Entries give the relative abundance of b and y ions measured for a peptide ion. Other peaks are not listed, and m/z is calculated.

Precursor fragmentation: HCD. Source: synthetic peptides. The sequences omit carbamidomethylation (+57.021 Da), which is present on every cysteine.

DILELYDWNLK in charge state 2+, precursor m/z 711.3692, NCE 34
147.113 = 7 (y1); 229.118 = 100 (b2); 260.197 = 10 (y2)
342.202 = 33 (b3); 374.240 = 25 (y3); 419.708 = 1 (y6++)
471.245 = 23 (b4); 560.319 = 41 (y4); 584.329 = 3 (b5)
675.346 = 30 (y5); 838.409 = 61 (y6); 951.493 = 57 (y7)
1080.536 = 39 (y8); 1193.620 = 25 (y9)

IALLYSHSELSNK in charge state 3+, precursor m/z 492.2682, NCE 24
147.113 = 2 (y1); 185.128 = 34 (b2); 261.156 = 2 (y2)
298.213 = 9 (b3); 348.188 = 2 (y3); 407.706 = 4 (y7++)
451.222 = 6 (y8++); 461.272 = 3 (y4); 532.754 = 33 (y9++)
589.296 = 39 (y10++); 645.838 = 100 (y11++); 677.346 = 5 (y6)
681.357 = 67 (y12++); 814.405 = 3 (y7); 901.437 = 6 (y8)
1064.501 = 6 (y9)

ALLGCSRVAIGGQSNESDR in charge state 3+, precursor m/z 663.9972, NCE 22
185.128 = 36 (b2); 298.213 = 14 (b3); 429.237 = 7 (b8++)
464.755 = 21 (b9++); 475.202 = 7 (y9++); 521.297 = 7 (b10++)
531.744 = 7 (y10++); 620.263 = 14 (y5); 642.348 = 7 (b13++)
707.295 = 29 (y6); 738.363 = 14 (y14++); 818.379 = 21 (y15++)
846.890 = 100 (y16++); 857.466 = 7 (b8); 892.375 = 14 (y8)
903.432 = 100 (y17++); 928.503 = 21 (b9); 949.397 = 36 (y9)
1041.587 = 14 (b10)

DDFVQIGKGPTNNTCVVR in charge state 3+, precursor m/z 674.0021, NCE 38
175.119 = 51 (y1); 231.061 = 47 (b2); 274.187 = 9 (y2)
373.256 = 10 (y3); 378.130 = 56 (b3); 477.198 = 5 (b4)
530.764 = 4 (y9++); 533.286 = 21 (y4); 559.275 = 4 (y10++)
623.322 = 14 (y11++); 634.334 = 21 (y5); 651.833 = 29 (y12++)
708.375 = 5 (y13++); 744.360 = 11 (b14++); 748.377 = 26 (y6)
772.404 = 3 (y14++); 862.420 = 21 (y7); 963.468 = 18 (y8)
1060.520 = 39 (y9); 1117.542 = 100 (y10); 1245.637 = 4 (y11)
1302.658 = 24 (y12)

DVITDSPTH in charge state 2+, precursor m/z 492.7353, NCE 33
156.077 = 49 (y1); 215.103 = 55 (b2); 257.124 = 10 (y2)
328.187 = 9 (b3); 354.177 = 55 (y3); 441.209 = 46 (y4)
556.236 = 42 (y5); 657.284 = 100 (y6); 770.368 = 61 (y7)

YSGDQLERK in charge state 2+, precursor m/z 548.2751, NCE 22
147.113 = 15 (y1); 251.103 = 43 (b2); 303.214 = 63 (y2)
308.124 = 4 (b3); 337.203 = 9 (y5++); 394.717 = 6 (y6++)
423.151 = 68 (b4); 423.227 = 90 (y7++); 432.257 = 21 (y3)
466.743 = 100 (y8++); 475.222 = 7 (b8++); 545.341 = 20 (y4)
551.210 = 10 (b5); 664.294 = 7 (b6); 673.399 = 75 (y5)
788.426 = 11 (y6); 793.336 = 27 (b7); 845.448 = 65 (y7)
932.480 = 22 (y8); 949.437 = 16 (b8)

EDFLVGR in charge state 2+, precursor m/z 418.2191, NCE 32
175.119 = 27 (y1); 222.650 = 1 (y4++); 232.140 = 69 (y2)
245.077 = 19 (b2); 296.184 = 1 (y5++); 331.209 = 100 (y3)
392.145 = 4 (b3); 444.293 = 60 (y4); 591.361 = 39 (y5)
706.388 = 9 (y6)

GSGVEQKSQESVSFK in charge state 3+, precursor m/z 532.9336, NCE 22
145.061 = 11 (b2); 202.082 = 2 (b3); 301.151 = 18 (b4)
381.213 = 2 (y3); 430.193 = 2 (b5); 451.222 = 2 (b9++)
480.282 = 2 (y4); 515.744 = 2 (b10++); 520.275 = 7 (y9++)
567.314 = 7 (y5); 584.304 = 18 (y10++); 648.825 = 100 (y11++)
696.356 = 10 (y6); 698.359 = 13 (y12++); 726.870 = 68 (y13++)
824.415 = 1 (y7); 911.447 = 2 (y8)

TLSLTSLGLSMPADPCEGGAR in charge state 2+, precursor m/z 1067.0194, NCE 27
215.139 = 4 (b2); 302.171 = 7 (b3); 360.199 = 6 (y4)
603.335 = 4 (b6); 746.325 = 71 (y7); 773.440 = 5 (b8)
861.352 = 7 (y8); 886.524 = 4 (b9); 1029.442 = 100 (y10)
1104.597 = 3 (b11); 1160.482 = 24 (y11); 1247.514 = 46 (y12)
1360.598 = 12 (y13); 1417.620 = 44 (y14); 1530.704 = 6 (y15)
1617.736 = 7 (y16); 1718.784 = 4 (y17)

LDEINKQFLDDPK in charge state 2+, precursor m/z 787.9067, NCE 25
147.113 = 4 (y1); 229.118 = 4 (b2); 244.166 = 100 (y2)
358.161 = 11 (b3); 359.193 = 8 (y3); 471.245 = 2 (b4)
474.219 = 3 (y4); 552.788 = 2 (y9++); 585.288 = 2 (b5)
587.304 = 3 (y5); 609.330 = 4 (y10++); 673.851 = 19 (y11++)
713.383 = 3 (b6); 731.365 = 5 (y12++); 734.372 = 5 (y6)
841.441 = 5 (b7); 862.430 = 6 (y7); 988.510 = 3 (b8)
990.525 = 3 (y8); 1101.594 = 2 (b9); 1104.568 = 8 (y9)
1216.621 = 6 (b10); 1217.652 = 4 (y10); 1331.648 = 46 (b11)

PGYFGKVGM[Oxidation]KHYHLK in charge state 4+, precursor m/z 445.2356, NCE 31
147.113 = 100 (y1); 155.081 = 66 (b2); 199.132 = 2 (y3++)
260.197 = 48 (y2); 280.663 = 4 (y4++); 318.145 = 52 (b3)
325.668 = 7 (b6++); 343.848 = 1 (y8+++); 349.193 = 37 (y5++)
375.203 = 8 (b7++); 376.871 = 10 (y9+++); 397.256 = 31 (y3)
403.713 = 6 (b8++); 413.240 = 9 (y6++); 419.569 = 7 (y10+++)
438.576 = 4 (y11+++); 465.213 = 16 (b4); 486.758 = 4 (y7++)
487.599 = 24 (y12+++); 506.915 = 18 (b13+++); 515.269 = 52 (y8++)
522.235 = 15 (b5); 541.954 = 11 (y13+++); 544.610 = 17 (b14+++)
560.319 = 43 (y4); 560.961 = 35 (y14+++); 564.803 = 45 (y9++)
628.850 = 9 (y10++); 650.330 = 16 (b6); 657.361 = 35 (y11++)
697.378 = 30 (y5); 730.895 = 31 (y12++); 825.473 = 7 (y6)
1029.530 = 4 (y8)

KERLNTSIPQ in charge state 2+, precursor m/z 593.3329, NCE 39
147.076 = 63 (y1); 244.129 = 100 (y2); 258.145 = 3 (b2)
357.213 = 6 (y3); 414.246 = 2 (b3); 415.230 = 4 (b7++)
641.373 = 2 (b5); 742.421 = 1 (b6); 829.453 = 13 (b7)
942.537 = 12 (b8); 1057.564 = 10 (y9)

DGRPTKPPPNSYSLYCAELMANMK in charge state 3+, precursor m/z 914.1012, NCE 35
147.113 = 60 (y1); 278.153 = 41 (y2); 329.157 = 61 (b3)
376.706 = 42 (b7++); 392.196 = 41 (y3); 425.233 = 33 (b8++)
463.233 = 55 (y4); 527.257 = 25 (b5); 530.780 = 13 (b10++)
574.296 = 19 (b11++); 594.274 = 52 (y5); 655.352 = 100 (b6)
655.828 = 26 (b12++); 699.344 = 53 (b13++); 707.358 = 36 (y6)
752.405 = 16 (b7); 755.886 = 51 (b14++); 836.400 = 20 (y7)
837.418 = 38 (b15++); 907.438 = 27 (y8); 917.433 = 12 (b16++)
952.952 = 19 (b17++); 1017.473 = 35 (b18++); 1060.553 = 12 (b10)
1067.468 = 40 (y9); 1074.015 = 11 (b19++); 1230.532 = 26 (y10)

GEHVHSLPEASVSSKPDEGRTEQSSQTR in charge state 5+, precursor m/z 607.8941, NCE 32
175.119 = 3 (y1); 187.071 = 2 (b2); 280.632 = 5 (b5++)
324.148 = 17 (b6++); 380.690 = 16 (b7++); 423.199 = 9 (b4)
429.217 = 4 (b8++); 491.257 = 1 (y4); 493.738 = 6 (b9++)
497.566 = 19 (y13+++); 529.257 = 4 (b10++); 540.264 = 4 (y14+++)
560.258 = 10 (b5); 572.773 = 3 (b11++); 575.284 = 11 (y10++)
578.289 = 2 (y5); 598.286 = 13 (y16+++); 631.308 = 10 (y17+++)
639.805 = 25 (y11++); 647.290 = 19 (b6); 660.319 = 19 (y18+++)
683.998 = 39 (y19+++); 697.319 = 9 (y12++); 706.348 = 3 (y6)
727.012 = 18 (y20+++); 745.845 = 100 (y13++); 759.363 = 47 (y21+++)
760.374 = 36 (b7); 809.893 = 8 (y14++); 853.409 = 11 (y15++)
896.925 = 26 (y16++); 936.438 = 1 (y8); 946.459 = 6 (y17++)
986.469 = 2 (b9); 989.975 = 7 (y18++); 1025.493 = 10 (y19++)
1090.015 = 3 (y20++)